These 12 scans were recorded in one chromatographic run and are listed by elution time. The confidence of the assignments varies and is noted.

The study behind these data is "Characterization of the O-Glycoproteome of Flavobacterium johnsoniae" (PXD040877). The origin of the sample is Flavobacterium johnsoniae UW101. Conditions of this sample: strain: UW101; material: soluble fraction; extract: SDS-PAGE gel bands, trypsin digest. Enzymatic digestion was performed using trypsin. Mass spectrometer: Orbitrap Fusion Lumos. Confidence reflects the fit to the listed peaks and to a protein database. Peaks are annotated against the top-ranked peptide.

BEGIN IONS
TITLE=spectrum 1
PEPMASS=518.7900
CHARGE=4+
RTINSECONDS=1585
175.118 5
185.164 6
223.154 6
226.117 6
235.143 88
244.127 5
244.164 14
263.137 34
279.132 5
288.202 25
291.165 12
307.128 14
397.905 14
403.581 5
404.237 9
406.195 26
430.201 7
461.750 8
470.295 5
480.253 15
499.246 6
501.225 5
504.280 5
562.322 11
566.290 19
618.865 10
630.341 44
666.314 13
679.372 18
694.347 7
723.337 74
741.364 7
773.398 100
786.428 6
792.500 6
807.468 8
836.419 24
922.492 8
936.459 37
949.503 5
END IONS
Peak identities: 480.25 = y3 | 666.31 = y5 | 723.34 = y6 | 836.42 = y7 | 949.50 = y8 | 562.32 = b10^2 | 618.87 = b11^2 | 504.28 = b9-17^2
Interpretation: KKPQEGDKIVILGGENYR(+28.03)
How sure: speculative, 30%
Other candidates: anything else (fair, 70%)
Neutral mass: 2071.131 Da

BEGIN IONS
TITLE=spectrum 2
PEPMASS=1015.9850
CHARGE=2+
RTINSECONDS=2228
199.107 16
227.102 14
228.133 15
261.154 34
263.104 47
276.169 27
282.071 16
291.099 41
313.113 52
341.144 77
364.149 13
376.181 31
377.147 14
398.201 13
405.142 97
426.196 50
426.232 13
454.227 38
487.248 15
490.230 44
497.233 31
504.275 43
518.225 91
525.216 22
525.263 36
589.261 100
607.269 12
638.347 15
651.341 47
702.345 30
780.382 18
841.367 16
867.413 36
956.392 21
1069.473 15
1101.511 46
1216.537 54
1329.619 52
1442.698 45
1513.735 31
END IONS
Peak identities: 261.15 = y2 | 376.18 = y3 | 504.28 = y4 | 651.34 = y5 | 780.38 = y6 | 867.41 = y7 | 1101.51 = y9 | 1216.54 = y10 | 1329.62 = y11 | 1442.70 = y12 | 1513.74 = y13 | 291.10 = b2 | 405.14 = b3 | 518.23 = b4 | 589.26 = b5 | 702.35 = b6 | 487.25 = y4-17 | 227.10 = b2-64 | 341.14 = b3-64 | 454.23 = b4-64 | 525.26 = b5-64 | 638.35 = b6-64 | 263.10 = a2 | 377.15 = a3 | 490.23 = a4 | 228.13 = internal-NL | 276.17 = internal-FK | 364.15 = internal-FSE
Interpretation: M(+15.99)E(+14.02)NLALIDSFSEFKDNK
How sure: good, 90%
Other candidates: n/a
Elemental formula: C89H139N21O31S
Precursor error: -5.5 ppm
Taxon: Flavobacterium johnsoniae
Neutral mass: 2029.955 Da

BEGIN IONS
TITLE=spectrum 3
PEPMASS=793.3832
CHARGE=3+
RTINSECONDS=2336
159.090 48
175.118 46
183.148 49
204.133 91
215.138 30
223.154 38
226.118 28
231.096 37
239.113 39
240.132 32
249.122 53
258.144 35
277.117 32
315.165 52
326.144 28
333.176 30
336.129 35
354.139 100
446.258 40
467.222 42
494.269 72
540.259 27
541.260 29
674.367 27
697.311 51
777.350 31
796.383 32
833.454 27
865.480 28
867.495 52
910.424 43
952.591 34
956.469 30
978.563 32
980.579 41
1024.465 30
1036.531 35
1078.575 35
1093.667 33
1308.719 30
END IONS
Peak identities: 204.13 = y2 | 333.18 = y3 | 446.26 = y4 | 674.37 = y6 | 1078.58 = y9 | 956.47 = y16^2 | 354.14 = b3 | 467.22 = b4 | 697.31 = b6 | 796.38 = b7 | 910.42 = b8 | 1024.47 = b9 | 315.17 = y3-18 | 336.13 = b3-18 | 326.14 = a3 | 215.14 = internal-IT | 231.10 = internal-TE | 239.11 = internal-TH | 240.13 = internal-KE-18 | 249.12 = internal-FE-28 | 258.14 = internal-KE | 277.12 = internal-FE
Interpretation: N(+0.98)THITEVNNFEEFKEVLEGK
How sure: good, 95%
Other candidates: n/a
Elemental formula: C105H160N26O37
Precursor error: -6.7 ppm
Taxon: Flavobacterium johnsoniae
Neutral mass: 2377.128 Da

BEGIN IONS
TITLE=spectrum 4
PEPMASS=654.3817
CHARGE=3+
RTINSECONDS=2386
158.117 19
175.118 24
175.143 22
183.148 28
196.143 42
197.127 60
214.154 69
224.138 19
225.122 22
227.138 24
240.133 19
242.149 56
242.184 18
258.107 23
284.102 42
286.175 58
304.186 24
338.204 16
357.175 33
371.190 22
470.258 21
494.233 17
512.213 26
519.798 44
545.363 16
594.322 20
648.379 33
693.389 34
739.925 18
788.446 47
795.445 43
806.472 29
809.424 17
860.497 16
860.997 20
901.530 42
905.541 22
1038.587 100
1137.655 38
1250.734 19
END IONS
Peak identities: none
Interpretation: no reliable match
Neutral mass: 1960.123 Da

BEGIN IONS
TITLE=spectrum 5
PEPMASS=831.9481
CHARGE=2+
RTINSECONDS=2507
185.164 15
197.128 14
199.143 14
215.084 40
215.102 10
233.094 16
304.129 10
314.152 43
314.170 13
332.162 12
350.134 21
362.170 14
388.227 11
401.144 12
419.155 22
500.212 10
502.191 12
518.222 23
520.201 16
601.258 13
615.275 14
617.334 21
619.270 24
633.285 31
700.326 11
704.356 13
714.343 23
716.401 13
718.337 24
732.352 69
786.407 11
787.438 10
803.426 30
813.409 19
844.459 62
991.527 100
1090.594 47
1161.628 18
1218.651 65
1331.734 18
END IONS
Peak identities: 388.23 = y3 | 617.33 = y6 | 716.40 = y7 | 787.44 = y8 | 844.46 = y9 | 991.53 = y10 | 1090.59 = y11 | 1161.63 = y12 | 1218.65 = y13 | 1331.73 = y14 | 233.09 = b2 | 332.16 = b3 | 215.08 = b2-18 | 314.15 = b3-18
Interpretation: MTVIGAVFGAVGTAGQR(+28.03)
How sure: good, 85%
Other candidates: anything else (speculative, 15%)
Elemental formula: C73H123N21O21S
Precursor error: -6.4 ppm
Taxon: Flavobacterium johnsoniae
Neutral mass: 1661.882 Da

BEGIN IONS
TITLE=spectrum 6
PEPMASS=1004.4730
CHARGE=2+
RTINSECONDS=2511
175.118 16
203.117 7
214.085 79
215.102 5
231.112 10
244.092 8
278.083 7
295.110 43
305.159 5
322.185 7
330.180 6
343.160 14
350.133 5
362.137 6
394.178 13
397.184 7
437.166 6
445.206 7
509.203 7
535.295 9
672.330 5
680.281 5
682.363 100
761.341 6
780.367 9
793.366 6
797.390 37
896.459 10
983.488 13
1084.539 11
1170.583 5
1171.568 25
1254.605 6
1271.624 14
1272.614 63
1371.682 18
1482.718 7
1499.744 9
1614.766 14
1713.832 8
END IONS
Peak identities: 175.12 = y1 | 322.19 = y2 | 535.30 = y4 | 682.36 = y5 | 797.39 = y6 | 896.46 = y7 | 983.49 = y8 | 1084.54 = y9 | 1171.57 = y10 | 1272.61 = y11 | 1371.68 = y12 | 1499.74 = y13 | 1614.77 = y14 | 1713.83 = y15 | 295.11 = b2 | 394.18 = b3 | 509.20 = b4 | 305.16 = y2-17 | 780.37 = y6-17 | 1254.61 = y11-18 | 1482.72 = y13-17 | 231.11 = b2-64 | 330.18 = b3-64 | 445.21 = b4-64 | 672.33 = b6-64 | 215.10 = internal-VD | 244.09 = internal-DQ | 343.16 = internal-VDQ | 362.14 = internal-M(+15.99)VD
Interpretation: FM(+15.99)VDQVTSTSVN(+0.98)FNVFR
How sure: firm, 99%
Other candidates: n/a
Elemental formula: C89H134N22O29S
Precursor error: -4.6 ppm
Taxon: Flavobacterium johnsoniae
Neutral mass: 2006.931 Da

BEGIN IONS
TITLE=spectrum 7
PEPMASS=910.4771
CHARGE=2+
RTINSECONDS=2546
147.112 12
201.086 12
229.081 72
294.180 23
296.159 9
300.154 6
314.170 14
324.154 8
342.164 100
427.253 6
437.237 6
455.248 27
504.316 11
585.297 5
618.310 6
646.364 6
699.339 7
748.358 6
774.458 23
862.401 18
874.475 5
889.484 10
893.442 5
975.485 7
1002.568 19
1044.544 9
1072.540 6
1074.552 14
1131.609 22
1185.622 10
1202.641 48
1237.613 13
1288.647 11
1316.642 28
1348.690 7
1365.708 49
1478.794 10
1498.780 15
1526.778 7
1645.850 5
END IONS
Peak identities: 147.11 = y1 | 294.18 = y2 | 504.32 = y4 | 774.46 = y6 | 889.48 = y7 | 1002.57 = y8 | 1131.61 = y9 | 1202.64 = y10 | 1365.71 = y11 | 1478.79 = y12 | 229.08 = b2 | 342.16 = b3 | 455.25 = b4 | 618.31 = b5 | 1316.64 = b11 | 1526.78 = b13 | 1185.62 = y10-17 | 1348.69 = y11-17 | 324.15 = b3-18 | 437.24 = b4-18 | 201.09 = a2 | 314.17 = a3 | 427.25 = a4 | 1288.65 = a11 | 1498.78 = a13
Interpretation: (+42.01)-ADLLYAEIDRNPLFK
How sure: good, 85%
Other candidates: anything else (speculative, 15%)
Elemental formula: C84H130N20O25
Precursor error: -6.6 ppm
Taxon: Flavobacterium johnsoniae
Neutral mass: 1818.940 Da

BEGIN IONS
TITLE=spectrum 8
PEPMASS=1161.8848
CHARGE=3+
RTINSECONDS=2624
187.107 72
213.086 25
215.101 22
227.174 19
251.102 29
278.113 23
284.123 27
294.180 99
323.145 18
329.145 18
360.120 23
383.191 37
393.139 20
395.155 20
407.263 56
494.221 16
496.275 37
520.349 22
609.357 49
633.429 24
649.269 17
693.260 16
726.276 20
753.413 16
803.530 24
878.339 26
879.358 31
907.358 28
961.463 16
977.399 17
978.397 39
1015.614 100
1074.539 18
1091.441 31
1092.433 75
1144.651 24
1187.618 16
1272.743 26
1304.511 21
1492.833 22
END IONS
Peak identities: 294.18 = y2 | 407.26 = y3 | 520.35 = y4 | 633.43 = y5 | 803.53 = y7 | 1015.61 = y9 | 1144.65 = y10 | 1272.74 = y11 | 1492.83 = y13 | 215.10 = b2 | 329.15 = b3 | 907.36 = b7 | 978.40 = b8 | 1092.43 = b9 | 1304.51 = b11 | 726.28 = b12^2 | 187.11 = a2 | 879.36 = a7 | 213.09 = internal-PD | 227.17 = internal-LL | 278.11 = internal-NY | 284.12 = internal-PDA | 323.15 = internal-HAN | 360.12 = internal-PDM(+15.99) | 383.19 = internal-PDAV | 393.14 = internal-NYN(+0.98) | 496.28 = internal-PDAVL | 609.36 = internal-PDAVLL
Interpretation: DVNYN(+0.98)YHANPDM(+15.99)YYLTGYKEPDAVLLLFK
How sure: good, 85%
Other candidates: anything else (speculative, 15%)
Elemental formula: C162H231N35O49S
Precursor error: -1.6 ppm
Taxon: Flavobacterium johnsoniae
Neutral mass: 3482.633 Da

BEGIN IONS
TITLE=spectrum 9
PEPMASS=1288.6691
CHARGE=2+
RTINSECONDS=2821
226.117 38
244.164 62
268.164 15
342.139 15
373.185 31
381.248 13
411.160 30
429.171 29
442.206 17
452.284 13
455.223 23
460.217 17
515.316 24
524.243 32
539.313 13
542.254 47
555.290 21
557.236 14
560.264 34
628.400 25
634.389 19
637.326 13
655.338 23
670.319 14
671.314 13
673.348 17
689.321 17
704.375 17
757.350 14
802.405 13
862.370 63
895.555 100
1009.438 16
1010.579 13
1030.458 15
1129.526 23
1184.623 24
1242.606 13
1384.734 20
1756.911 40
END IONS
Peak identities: 244.16 = y2 | 515.32 = y5 | 628.40 = y6 | 895.56 = y9 | 1010.58 = y10 | 1184.62 = y11 | 1384.73 = y13 | 1756.91 = y16 | 560.26 = b7 | 673.35 = b8 | 542.25 = b7-18 | 655.34 = b8-18 | 802.41 = b9-18 | 226.12 = internal-PQ | 268.16 = internal-PAV | 373.19 = internal-FPQ | 381.25 = internal-PAVI | 452.28 = internal-PAVIA | 460.22 = internal-PQFS | 539.31 = internal-PAVIAS
Interpretation: LSSGGSALFPQFSIC(+71.04)DPAVIASLPK
How sure: tentative, 40%
Other candidates: anything else (tentative, 60%)
Neutral mass: 2575.324 Da

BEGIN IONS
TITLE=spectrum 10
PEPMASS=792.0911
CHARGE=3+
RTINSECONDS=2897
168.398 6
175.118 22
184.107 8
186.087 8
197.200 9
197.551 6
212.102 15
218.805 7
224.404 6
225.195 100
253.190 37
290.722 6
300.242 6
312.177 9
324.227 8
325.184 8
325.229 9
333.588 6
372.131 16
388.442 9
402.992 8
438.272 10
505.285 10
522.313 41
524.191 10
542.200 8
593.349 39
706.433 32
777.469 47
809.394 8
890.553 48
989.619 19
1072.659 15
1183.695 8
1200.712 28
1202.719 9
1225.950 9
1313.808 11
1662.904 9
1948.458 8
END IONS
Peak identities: 175.12 = y1 | 312.18 = y2 | 522.31 = y4 | 593.35 = y5 | 706.43 = y6 | 777.47 = y7 | 890.55 = y8 | 989.62 = y9 | 253.19 = b2 | 324.23 = b3 | 438.27 = b4 | 809.39 = b7 | 505.29 = y4-17 | 1072.66 = y10-64 | 1200.71 = y11-64 | 1313.81 = y12-64 | 225.20 = a2 | 184.11 = internal-NP-28 | 186.09 = internal-AN | 212.10 = internal-NP | 372.13 = internal-PNC(+57.02)
Interpretation: (+26.02)-IIANPNC(+57.02)STIQM(+15.99)VLALAPLHR
How sure: good, 85%
Other candidates: anything else (speculative, 15%)
Precursor error: -6.2 ppm
Taxon: Flavobacterium johnsoniae
Neutral mass: 2373.251 Da

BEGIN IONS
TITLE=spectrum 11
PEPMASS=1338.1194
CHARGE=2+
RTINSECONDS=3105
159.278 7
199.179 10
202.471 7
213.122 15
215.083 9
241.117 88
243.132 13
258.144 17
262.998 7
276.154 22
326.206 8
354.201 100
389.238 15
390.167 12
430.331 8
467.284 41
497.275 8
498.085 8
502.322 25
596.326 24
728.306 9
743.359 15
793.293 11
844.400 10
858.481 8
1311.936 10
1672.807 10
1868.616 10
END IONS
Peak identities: 276.15 = y2 | 389.24 = y3 | 502.32 = y4 | 858.48 = y7 | 241.12 = b2 | 354.20 = b3 | 467.28 = b4 | 596.33 = b5 | 743.36 = b6 | 844.40 = b7 | 258.14 = y2-18 | 213.12 = a2 | 326.21 = a3 | 243.13 = internal-IE | 390.17 = internal-IEM(+15.99)
Interpretation: (+26.02)-VDIIEM(+15.99)TC(+57.02)TYFDSAENEILIEK
How sure: tentative, 40%
Other candidates: anything else (tentative, 60%)
Neutral mass: 2674.224 Da

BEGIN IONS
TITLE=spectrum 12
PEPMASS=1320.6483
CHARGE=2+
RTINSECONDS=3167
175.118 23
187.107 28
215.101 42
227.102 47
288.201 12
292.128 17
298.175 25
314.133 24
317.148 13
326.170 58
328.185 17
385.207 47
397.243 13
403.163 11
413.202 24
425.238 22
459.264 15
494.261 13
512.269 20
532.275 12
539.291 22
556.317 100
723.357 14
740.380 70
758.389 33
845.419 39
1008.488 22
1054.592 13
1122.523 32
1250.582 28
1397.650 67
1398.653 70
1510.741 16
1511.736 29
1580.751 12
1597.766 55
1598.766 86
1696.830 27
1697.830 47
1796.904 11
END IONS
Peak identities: 175.12 = y1 | 288.20 = y2 | 459.26 = y4 | 556.32 = y5 | 758.39 = y6 | 845.42 = y7 | 1008.49 = y8 | 1122.52 = y9 | 1250.58 = y10 | 1397.65 = y11 | 1510.74 = y12 | 1597.77 = y13 | 1696.83 = y14 | 215.10 = b2 | 328.19 = b3 | 385.21 = b4 | 532.28 = b5 | 539.29 = y5-17 | 1580.75 = y13-17 | 187.11 = a2 | 227.10 = internal-PE | 292.13 = internal-GFS | 314.13 = internal-SPE | 326.17 = internal-PEV | 413.20 = internal-SPEV | 425.24 = internal-PEVV | 512.27 = internal-PEVVS | 1398.65 = y11 iso1 | 1511.74 = y12 iso1 | 1598.77 = y13 iso1 | 1697.83 = y14 iso1
Interpretation: DVIGFSPEVVSIFQNYSW(+15.99)PGNLR
How sure: good, 90%
Other candidates: n/a
Elemental formula: C122H178N30O36
Precursor error: -7.6 ppm
Taxon: Flavobacterium johnsoniae
Neutral mass: 2639.282 Da